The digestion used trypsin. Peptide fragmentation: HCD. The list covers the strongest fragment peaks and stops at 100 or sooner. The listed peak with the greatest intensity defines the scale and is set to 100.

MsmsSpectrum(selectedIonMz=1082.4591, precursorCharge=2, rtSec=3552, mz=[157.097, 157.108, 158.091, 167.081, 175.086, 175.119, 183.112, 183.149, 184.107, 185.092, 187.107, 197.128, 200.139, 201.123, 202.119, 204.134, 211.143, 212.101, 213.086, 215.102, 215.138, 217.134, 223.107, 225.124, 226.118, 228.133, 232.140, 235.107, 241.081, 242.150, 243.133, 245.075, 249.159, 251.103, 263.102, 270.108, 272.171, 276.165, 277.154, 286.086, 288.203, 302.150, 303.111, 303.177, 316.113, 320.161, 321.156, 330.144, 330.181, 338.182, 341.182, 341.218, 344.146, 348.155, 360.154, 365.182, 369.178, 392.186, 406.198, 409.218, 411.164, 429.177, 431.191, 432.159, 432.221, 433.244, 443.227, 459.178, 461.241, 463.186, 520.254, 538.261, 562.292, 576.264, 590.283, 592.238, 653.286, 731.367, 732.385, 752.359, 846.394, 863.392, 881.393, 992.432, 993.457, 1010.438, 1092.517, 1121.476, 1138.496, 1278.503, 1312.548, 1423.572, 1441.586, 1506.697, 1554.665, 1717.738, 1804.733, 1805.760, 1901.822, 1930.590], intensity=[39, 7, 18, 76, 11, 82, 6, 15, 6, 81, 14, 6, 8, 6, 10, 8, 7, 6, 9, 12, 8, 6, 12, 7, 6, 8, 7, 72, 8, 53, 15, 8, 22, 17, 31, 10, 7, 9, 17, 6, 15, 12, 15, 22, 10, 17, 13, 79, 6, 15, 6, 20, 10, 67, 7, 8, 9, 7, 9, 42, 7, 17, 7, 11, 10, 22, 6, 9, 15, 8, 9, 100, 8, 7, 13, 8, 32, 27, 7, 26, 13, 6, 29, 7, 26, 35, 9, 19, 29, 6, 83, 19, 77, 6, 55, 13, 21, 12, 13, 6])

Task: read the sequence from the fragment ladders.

Since the precursor at m/z 1082.4591 has charge 2+, its neutral mass is 2162.904 Da.

y-ion ladder, read starting at the C-terminus, from H2O plus a proton (19.018):
y1 175.119: +156.101 = R
y2 338.182: +163.063 = Y
y3 409.218: +71.036 = A
y4 538.261: +129.043 = E
y5 653.286: +115.025 = D
y6 752.359: +99.073 = V
y7 881.393: +129.034 = E
y8 1010.438: +129.045 = E
y9 1138.496: +128.058 = Q
y? 1312.548: +174.052 = tentatively S + S
y? 1441.586: +129.038 = E
y? 1554.665: +113.079 = L/I
y? 1717.738: +163.073 = Y
y? 1901.822: +184.084 = a gap, perhaps P + S
From the final y ion to the whole peptide (MH+): 262.09 = a gap, perhaps D + F, or M + M

Here is the b series, read from the N-terminus and starting from a proton (1.007):
b2 263.102: +262.095 = a gap, perhaps D + F, or M + M
b3 360.154: +97.052 = P

b 360.154 plus y 1717.738 differs from the neutral mass plus two protons by 87.03 = S

Combined: {262.095}PSYLE{174.052}QEEVDEAYR. These steps give only the mass of each gap. I and L are not distinguished.

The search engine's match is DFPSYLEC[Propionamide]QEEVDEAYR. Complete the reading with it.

The gap of 262.095 is DF, calculated 262.095.
The gap of 174.052 is C[Propionamide], calculated 174.046.
The peptide's calculated mass is 2162.910 Da.

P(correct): 90%
Fragment matches: {"internal-PS-CO": 157.097, "y1-H2O": 157.108, "y1-NH3": 158.091, "internal-PS-H2O": 167.081, "y1": 175.119, "internal-PS": 185.092, "internal-VD-CO": 187.107, "internal-VD": 215.102, "internal-LE-CO": 215.138, "internal-SY-CO": 223.107, "internal-LE-H2O": 225.124, "a2": 235.107, "internal-LE": 243.133, "internal-DE": 245.075, "internal-YL-CO": 249.159, "internal-SY": 251.103, "b2": 263.102, "internal-YL": 277.154, "internal-C[Propionamide]Q": 303.111, "internal-DEA": 316.113, "y2-NH3": 321.156, "internal-PSY-H2O": 330.144, "y2": 338.182, "internal-EVD": 344.146, "internal-PSY": 348.155, "b3": 360.154, "y3-NH3": 392.186, "internal-YLE": 406.198, "y3": 409.218, "b4-H2O": 429.177, "internal-PSYL": 461.241, "y4-H2O": 520.254, "y4": 538.261, "internal-PSYLE": 590.283, "b5-H2O": 592.238, "y5": 653.286, "y6": 752.359, "y7-H2O": 863.392, "y7": 881.393, "y8-H2O": 992.432, "y8": 1010.438, "y9-NH3": 1121.476, "y9": 1138.496, "y10": 1312.548, "y11-H2O": 1423.572, "y11": 1441.586, "y12": 1554.665, "y13": 1717.738, "y15": 1901.822}